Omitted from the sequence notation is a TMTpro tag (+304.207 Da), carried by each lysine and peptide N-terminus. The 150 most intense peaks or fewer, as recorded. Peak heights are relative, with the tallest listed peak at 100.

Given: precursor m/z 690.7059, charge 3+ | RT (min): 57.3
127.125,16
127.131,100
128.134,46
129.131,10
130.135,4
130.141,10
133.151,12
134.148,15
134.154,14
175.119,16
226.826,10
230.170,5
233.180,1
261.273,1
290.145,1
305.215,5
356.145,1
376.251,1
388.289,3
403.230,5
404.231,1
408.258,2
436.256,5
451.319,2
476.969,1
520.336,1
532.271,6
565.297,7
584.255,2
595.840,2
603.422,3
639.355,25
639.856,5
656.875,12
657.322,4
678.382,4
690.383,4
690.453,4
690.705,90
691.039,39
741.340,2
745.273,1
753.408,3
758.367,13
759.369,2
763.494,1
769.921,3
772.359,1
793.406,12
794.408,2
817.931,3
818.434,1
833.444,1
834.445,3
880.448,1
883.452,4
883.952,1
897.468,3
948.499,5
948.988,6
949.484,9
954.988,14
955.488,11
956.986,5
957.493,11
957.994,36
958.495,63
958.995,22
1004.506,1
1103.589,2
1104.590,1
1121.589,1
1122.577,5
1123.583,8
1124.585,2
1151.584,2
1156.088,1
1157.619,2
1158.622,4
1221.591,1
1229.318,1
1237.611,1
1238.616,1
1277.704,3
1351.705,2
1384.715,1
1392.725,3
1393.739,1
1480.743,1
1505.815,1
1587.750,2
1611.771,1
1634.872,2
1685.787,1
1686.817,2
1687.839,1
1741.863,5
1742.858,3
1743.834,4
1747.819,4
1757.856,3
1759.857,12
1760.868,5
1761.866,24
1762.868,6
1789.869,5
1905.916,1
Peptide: MQ[Deamidated]IDSKPEELDR
Estimated probability: 99%
Molecular formula: C76[13C]14H150N18[15N]4O30S
Mass error: -0.1 ppm
Intensity explained: 60%
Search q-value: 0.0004
Precursor neutral mass: 2069.096 Da
Residues the ladder does not order: P7-E8
Annotated peaks:
127.13: reporter ion
690.71: prec 3+
128.13: reporter ion
691.04: prec 3+ isotope
639.36: y8 2+
127.13: reporter ion
175.12: y1
134.15: reporter ion
134.15: reporter ion
758.37: y6
793.41: b4
133.15: reporter ion
656.88: b6 2+
130.14: reporter ion
129.13: reporter ion
565.30: b2
532.27: y4
639.86: y8 2+ isotope
305.22: tag ion
403.23: y3
436.26: b1
948.50: b11 2+
130.14: reporter ion
678.38: b3
1392.73: y9
834.45: b9 2+
1277.70: y8
753.41: y10 2+
817.93: y11 2+
769.92: b8 2+
741.34: y6-NH3
408.26: a1
759.37: y6 isotope
584.26: internal PEELD
595.84: y7 2+
794.41: b4 isotope
356.15: internal PEE
1393.74: y9 isotope
1505.82: y10
818.43: y11 2+ isotope
880.45: b5
404.23: y3 isotope
290.15: y2

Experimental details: The enzyme used for digestion was trypsin. Spectra were acquired on Orbitrap Fusion Lumos.